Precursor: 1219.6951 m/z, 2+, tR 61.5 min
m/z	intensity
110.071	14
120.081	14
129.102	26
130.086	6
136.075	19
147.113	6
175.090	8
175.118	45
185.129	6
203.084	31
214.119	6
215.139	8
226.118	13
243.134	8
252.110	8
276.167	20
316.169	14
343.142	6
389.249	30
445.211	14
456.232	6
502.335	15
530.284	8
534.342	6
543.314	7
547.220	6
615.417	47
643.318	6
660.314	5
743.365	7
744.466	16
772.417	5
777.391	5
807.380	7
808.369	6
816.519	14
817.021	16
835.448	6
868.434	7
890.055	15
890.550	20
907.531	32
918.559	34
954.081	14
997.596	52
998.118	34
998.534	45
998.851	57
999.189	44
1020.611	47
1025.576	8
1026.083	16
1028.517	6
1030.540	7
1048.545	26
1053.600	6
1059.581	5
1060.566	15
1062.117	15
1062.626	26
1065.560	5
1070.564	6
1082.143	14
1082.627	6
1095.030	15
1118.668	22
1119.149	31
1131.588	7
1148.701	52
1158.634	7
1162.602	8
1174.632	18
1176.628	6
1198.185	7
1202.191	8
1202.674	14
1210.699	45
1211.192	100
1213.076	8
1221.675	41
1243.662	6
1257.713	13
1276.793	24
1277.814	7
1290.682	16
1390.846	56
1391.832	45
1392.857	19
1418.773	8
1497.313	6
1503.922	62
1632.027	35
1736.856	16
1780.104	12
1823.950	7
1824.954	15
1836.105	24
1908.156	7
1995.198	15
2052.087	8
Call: MAIESAGFKLNKKLYELIITR
Match probability: 99%
Competing matches: none found
PTMs: none; Formula: C112H188N28O30S; Bonds covered: 19 of 20
Fragment matches:
m/z 175.118: y1
m/z 276.167: y2
m/z 389.249: y3
m/z 502.335: y4
m/z 615.417: y5
m/z 744.466: y6
m/z 907.531: y7
m/z 1020.611: y8
m/z 1148.701: y9
m/z 1276.793: y10
m/z 1390.846: y11
m/z 1503.922: y12
m/z 1632.027: y13
m/z 816.519: y13²⁺
m/z 890.055: y14²⁺
m/z 1836.105: y15
m/z 918.559: y15²⁺
m/z 954.081: y16²⁺
m/z 997.596: y17²⁺
m/z 1062.117: y18²⁺
m/z 1118.668: y19²⁺
m/z 203.084: b2
m/z 316.169: b3
m/z 445.211: b4
m/z 660.314: b7
m/z 807.380: b8
m/z 1048.545: b10
m/z 1162.602: b11
m/z 1290.682: b12
m/z 1418.773: b13
m/z 1823.950: b16
m/z 1025.576: b18²⁺
m/z 1053.600: y18-NH3²⁺
m/z 1030.540: b10-H2O
m/z 175.090: a2
m/z 1210.699: precursor-H2O²⁺
m/z 1211.192: precursor-NH3²⁺
m/z 185.129: internal AI
m/z 215.139: internal IT
m/z 243.134: internal IE
m/z 120.081: F immonium
m/z 136.075: Y immonium
m/z 817.021: y13²⁺ M+1
m/z 890.550: y14²⁺ M+1
m/z 1026.083: b18²⁺ M+1
m/z 1062.626: y18²⁺ M+1

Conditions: The analysed material came from Homo sapiens. Digestion enzyme: trypsin. Precursor fragmentation: HCD.